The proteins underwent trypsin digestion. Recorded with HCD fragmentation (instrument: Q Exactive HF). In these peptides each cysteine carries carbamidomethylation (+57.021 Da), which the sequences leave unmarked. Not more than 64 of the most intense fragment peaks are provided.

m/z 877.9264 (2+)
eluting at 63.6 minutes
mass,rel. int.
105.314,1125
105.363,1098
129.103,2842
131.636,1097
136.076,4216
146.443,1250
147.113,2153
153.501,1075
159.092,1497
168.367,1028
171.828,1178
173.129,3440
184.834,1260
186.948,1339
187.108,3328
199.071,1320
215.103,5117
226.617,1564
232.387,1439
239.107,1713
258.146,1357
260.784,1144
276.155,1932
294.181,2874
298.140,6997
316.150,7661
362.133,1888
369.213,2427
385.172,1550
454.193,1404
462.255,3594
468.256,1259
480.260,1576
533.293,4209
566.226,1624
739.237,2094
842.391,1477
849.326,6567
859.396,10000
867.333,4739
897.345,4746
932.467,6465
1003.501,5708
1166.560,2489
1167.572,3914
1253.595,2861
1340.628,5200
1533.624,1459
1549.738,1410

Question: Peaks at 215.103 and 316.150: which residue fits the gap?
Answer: The distance between the peaks is 101.047, which fits the residue mass of threonine (T), 101.048.

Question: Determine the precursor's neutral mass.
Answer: 1753.838 Da = 2 × (m/z − 1.00728).

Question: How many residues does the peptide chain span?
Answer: 17 residues long.

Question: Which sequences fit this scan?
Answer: VDTVSSYAGNEVASVEK (prob. 0.99)

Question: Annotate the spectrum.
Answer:
| m/z | ion |
|---|---|
| 147.113 | y1 |
| 276.155 | y2 |
| 462.255 | y4 |
| 533.293 | y5 |
| 932.467 | y9 |
| 1003.501 | y10 |
| 1166.560 | y11 |
| 1253.595 | y12 |
| 1340.628 | y13 |
| 215.103 | b2 |
| 316.150 | b3 |
| 129.103 | y1-18 |
| 258.146 | y2-18 |
| 298.140 | b3-18 |
| 187.108 | a2 |
| 136.076 | immonium Y |

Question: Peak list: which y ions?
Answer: y1, y2, y4, y5, y9, y10, y11, y12 and y13.

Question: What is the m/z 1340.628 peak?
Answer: The ion observed at m/z 1340.628 is y13. It represents the last 13 residues (SSYAGNEVASVEK), charge 1+.

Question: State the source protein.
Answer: very-long-chain 3-oxoacyl-CoA synthase (AT9943_LOCUS13404, A0A7G2ES50, Arabidopsis thaliana), residues 419 to 435; the same sequence is also encoded elsewhere (other genes: 4).

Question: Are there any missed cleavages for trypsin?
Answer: No, none.